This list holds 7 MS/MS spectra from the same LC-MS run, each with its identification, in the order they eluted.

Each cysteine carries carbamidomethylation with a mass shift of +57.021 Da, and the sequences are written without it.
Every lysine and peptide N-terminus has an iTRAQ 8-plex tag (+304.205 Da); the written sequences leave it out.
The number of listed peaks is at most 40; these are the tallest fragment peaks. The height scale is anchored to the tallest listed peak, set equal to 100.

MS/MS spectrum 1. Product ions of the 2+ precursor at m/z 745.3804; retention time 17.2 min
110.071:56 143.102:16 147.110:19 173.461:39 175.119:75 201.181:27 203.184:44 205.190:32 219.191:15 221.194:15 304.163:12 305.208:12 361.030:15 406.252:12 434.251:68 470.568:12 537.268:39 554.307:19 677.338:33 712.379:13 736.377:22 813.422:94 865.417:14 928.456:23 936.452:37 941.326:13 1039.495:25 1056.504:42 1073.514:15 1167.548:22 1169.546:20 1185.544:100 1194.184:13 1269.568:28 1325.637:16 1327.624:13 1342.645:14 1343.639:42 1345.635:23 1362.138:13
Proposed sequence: EQDTSAHLER
Probability correct: 0.99
Modified residues: only the fixed ones
Matched peaks: immonium H (110.07); y1+ (175.12); y2+ (304.16); b1+ (434.25); b7++ (537.27); y4+ (554.31); b3+ (677.34); y6+ (712.38); precursor-H2O++ (736.38); y7+ (813.42); b5+ (865.42); y8+ (928.46); b6+ (936.45); y9-NH3+ (1039.50); y9+ (1056.50); b7+ (1073.51)

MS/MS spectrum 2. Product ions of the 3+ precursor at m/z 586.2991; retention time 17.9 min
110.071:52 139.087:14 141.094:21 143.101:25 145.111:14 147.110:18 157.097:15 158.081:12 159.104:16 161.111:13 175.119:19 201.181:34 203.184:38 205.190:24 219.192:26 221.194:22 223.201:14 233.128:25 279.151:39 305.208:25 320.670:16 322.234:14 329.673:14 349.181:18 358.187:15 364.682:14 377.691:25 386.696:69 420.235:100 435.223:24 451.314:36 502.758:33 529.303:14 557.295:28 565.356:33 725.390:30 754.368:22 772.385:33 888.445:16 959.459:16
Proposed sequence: DHTGGPYCNK
Probability correct: 0.99
Modified residues: only the fixed ones
Matched peaks: immonium H (110.07); b2++ (279.15); whole tag (305.21); b3-H2O++ (320.67); b3++ (329.67); b4-H2O++ (349.18); b4++ (358.19); b5-H2O++ (377.69); b5++ (386.70); b1+ (420.24); b6++ (435.22); y1+ (451.31); a2+ (529.30); b2+ (557.30); y2+ (565.36); y3+ (725.39); b5-H2O+ (754.37); b5+ (772.39); y4+ (888.45)

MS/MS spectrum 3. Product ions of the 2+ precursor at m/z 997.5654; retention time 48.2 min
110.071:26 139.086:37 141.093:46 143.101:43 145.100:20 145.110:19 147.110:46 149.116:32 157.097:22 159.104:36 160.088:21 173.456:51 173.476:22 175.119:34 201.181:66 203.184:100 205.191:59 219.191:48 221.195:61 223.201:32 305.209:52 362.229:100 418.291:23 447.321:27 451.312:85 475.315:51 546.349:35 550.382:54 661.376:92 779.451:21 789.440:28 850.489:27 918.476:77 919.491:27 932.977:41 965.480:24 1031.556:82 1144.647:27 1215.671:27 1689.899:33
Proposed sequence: GIADQEIIAGGDVK
Probability correct: 0.99
Modified residues: only the fixed ones
Matched peaks: whole tag (305.21); b1+ (362.23); a2+ (447.32); y1+ (451.31); b2+ (475.32); b3+ (546.35); y2+ (550.38); b4+ (661.38); y5+ (779.45); b5+ (789.44); y6+ (850.49); b6+ (918.48); b7+ (1031.56); b8+ (1144.65); b9+ (1215.67)

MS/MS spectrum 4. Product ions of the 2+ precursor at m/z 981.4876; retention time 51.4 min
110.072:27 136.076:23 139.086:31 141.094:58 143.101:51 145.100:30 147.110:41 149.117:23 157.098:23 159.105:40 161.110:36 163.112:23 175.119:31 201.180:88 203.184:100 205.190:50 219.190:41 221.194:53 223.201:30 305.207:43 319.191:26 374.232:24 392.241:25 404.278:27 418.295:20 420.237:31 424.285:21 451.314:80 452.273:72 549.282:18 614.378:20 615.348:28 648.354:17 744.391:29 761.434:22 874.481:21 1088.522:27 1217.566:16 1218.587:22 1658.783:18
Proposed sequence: FYEGTADEMYK
Probability correct: 0.99
Modified residues: only the fixed ones
Matched peaks: immonium Y (136.08); a1+ (424.29); y1+ (451.31); b1+ (452.27); y2+ (614.38); b2+ (615.35); b3+ (744.39); y4+ (874.48); b7+ (1088.52); b8+ (1217.57); y8+ (1218.59)

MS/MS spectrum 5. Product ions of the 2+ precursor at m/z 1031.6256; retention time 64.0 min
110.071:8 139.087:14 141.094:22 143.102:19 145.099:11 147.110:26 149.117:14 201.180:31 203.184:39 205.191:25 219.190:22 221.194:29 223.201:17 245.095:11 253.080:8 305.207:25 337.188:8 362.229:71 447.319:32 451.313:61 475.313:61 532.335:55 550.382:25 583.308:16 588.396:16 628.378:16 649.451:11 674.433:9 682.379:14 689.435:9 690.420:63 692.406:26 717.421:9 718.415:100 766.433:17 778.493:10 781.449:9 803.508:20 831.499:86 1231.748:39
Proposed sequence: GIGWIPLGSVEVVK
Probability correct: 0.99
Modified residues: only the fixed ones
Matched peaks: b1+ (362.23); a2+ (447.32); y1+ (451.31); b2+ (475.31); b3+ (532.34); y2+ (550.38); int(PLGSVE) (583.31); y3+ (649.45); a4+ (690.42); b4+ (718.42); y4+ (778.49); a5+ (803.51); b5+ (831.50); y9+ (1231.75)

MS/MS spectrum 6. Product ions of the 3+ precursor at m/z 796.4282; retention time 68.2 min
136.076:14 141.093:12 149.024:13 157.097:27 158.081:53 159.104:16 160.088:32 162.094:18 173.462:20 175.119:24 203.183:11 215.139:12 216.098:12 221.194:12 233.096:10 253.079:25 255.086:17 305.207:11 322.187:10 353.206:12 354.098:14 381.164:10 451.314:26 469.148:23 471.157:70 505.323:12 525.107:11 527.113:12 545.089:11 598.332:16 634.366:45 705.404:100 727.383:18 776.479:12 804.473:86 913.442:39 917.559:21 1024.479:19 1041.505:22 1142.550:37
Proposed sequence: SLEAVITNLTQGEEYLFR
Probability correct: 0.99
Modified residues: only the fixed ones
Matched peaks: immonium Y (136.08); y1+ (175.12); int(IT) (215.14); int(TN) (216.10); y2+ (322.19); b2+ (505.32); y4+ (598.33); b3+ (634.37); b4+ (705.40); y5+ (727.38); a5+ (776.48); b5+ (804.47); y7+ (913.44); b6+ (917.56); y8-NH3+ (1024.48); y8+ (1041.51); y9+ (1142.55)

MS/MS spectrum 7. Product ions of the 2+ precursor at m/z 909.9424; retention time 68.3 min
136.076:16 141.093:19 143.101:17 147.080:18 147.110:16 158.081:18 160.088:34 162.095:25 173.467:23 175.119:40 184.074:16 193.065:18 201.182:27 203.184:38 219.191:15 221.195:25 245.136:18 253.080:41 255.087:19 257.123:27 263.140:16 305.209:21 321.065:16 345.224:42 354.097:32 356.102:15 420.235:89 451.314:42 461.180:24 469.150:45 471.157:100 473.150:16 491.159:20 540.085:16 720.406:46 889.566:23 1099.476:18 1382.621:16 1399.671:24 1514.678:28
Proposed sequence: DQGSYEDFVEGLR
Probability correct: 0.90
Modified residues: only the fixed ones
Matched peaks: immonium Y (136.08); y1+ (175.12); y3+ (345.22); b1+ (420.24); y6+ (720.41); b7+ (1099.48); y12-NH3+ (1382.62); y12+ (1399.67); b11-NH3+ (1514.68)

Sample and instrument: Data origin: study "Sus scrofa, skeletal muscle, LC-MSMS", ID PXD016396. This one is from Sus scrofa domesticus. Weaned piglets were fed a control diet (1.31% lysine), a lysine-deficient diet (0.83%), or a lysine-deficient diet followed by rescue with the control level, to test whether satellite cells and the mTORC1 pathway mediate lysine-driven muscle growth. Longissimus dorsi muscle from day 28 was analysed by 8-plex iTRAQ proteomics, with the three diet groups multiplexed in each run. Muscle lysed in SDS/urea buffer with PMSF, reduced with TCEP, alkylated with iodoacetamide, trypsin digested, iTRAQ 8-plex labelled, pooled and fractionated; nano-LC-MS/MS on an Orbitrap instrument. The sample: run type: fraction series; strain: Duroc x Landrace x Large White crossbred; material: longissimus dorsi skeletal muscle; multiplexed diets: control (1.31% lysine), lysine deficiency (0.83% lysine), lysine rescue, pooled reference; fraction: 8. Peptides were generated by digestion with trypsin. Instrument: Orbitrap Fusion; fragmentation: HCD.